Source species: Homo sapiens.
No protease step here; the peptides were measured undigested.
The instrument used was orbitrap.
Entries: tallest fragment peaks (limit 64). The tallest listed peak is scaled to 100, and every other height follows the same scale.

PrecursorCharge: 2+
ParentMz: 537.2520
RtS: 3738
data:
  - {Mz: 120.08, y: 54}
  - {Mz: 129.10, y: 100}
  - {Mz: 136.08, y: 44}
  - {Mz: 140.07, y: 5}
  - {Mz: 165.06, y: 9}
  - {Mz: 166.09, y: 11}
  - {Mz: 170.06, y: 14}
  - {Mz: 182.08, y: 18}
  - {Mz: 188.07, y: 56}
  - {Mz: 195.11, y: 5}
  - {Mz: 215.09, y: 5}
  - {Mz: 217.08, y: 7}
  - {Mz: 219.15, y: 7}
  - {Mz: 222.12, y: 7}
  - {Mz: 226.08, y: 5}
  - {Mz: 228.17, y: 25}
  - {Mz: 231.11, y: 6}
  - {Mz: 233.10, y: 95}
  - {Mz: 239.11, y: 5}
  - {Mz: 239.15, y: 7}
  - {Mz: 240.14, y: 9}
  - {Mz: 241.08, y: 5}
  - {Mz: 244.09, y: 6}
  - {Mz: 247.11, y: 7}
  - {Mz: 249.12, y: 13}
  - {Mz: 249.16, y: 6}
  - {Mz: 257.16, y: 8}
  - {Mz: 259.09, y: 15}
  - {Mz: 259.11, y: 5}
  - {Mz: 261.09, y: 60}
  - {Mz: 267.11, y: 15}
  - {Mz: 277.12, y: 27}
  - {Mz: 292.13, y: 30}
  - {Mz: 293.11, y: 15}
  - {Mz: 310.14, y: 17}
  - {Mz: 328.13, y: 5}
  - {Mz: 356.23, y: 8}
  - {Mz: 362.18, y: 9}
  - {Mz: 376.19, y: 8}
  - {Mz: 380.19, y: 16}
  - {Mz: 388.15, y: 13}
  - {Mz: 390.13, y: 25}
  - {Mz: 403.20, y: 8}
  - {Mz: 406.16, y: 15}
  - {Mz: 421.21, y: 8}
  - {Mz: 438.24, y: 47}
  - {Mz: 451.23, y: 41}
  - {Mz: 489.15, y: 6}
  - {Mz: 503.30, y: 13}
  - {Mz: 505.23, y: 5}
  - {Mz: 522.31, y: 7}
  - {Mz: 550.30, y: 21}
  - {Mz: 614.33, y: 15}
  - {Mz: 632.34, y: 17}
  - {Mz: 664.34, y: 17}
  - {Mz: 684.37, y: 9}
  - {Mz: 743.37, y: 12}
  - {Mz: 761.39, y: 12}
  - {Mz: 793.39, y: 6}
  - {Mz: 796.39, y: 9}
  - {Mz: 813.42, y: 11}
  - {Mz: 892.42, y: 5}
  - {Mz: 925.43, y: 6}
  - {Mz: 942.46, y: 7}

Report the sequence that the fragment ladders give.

Precursor: m/z 537.2520; charge: 2+; neutral mass: 1072.489 Da.

y ions: C-terminus first, starting mass water plus a proton (19.018):
y1 182.08: +163.06 = Y
y2 310.14: +128.06 = Q
y3 438.24: +128.10 = K
y5 684.37: +246.13 = a gap consistent with F + V
y6 813.42: +129.05 = E
y7 942.46: +129.04 = E
MH+ - last y ion: 131.04 = M

The b series goes from the N-terminus, and its starting value is a proton (1.007):
b2 261.09: +260.08 = a gap consistent with E + M
b3 390.13: +129.04 = E
b 892.42: +502.29 = unidentified residues
Delta mass, final b ion to full peptide (MH+ minus water): 163.07 = Y

Sequence with mass gaps: MEE<246.13>KQY.

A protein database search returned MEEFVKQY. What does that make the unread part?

246.13: FV, 246.137 by calculation
Peptide mass: 1072.490 Da (calculated).

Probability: 99%
Labelled peaks: y1 = 182.08; y2 = 310.14; y3 = 438.24; y5 = 684.37; y6 = 813.42; y7 = 942.46; b2 = 261.09; b3 = 390.13; b7 = 892.42; y2-H2O = 292.13; y2-NH3 = 293.11; y3-NH3 = 421.21; y6-NH3 = 796.39; y7-NH3 = 925.43; a2 = 233.10; internal-VKQ = 356.23; internal-EFV = 376.19; internal-EEF-H2O = 388.15; internal-EEF = 406.16; internal-FVKQ = 503.30; internal-EEFV = 505.23; F immonium = 120.08; Y immonium = 136.08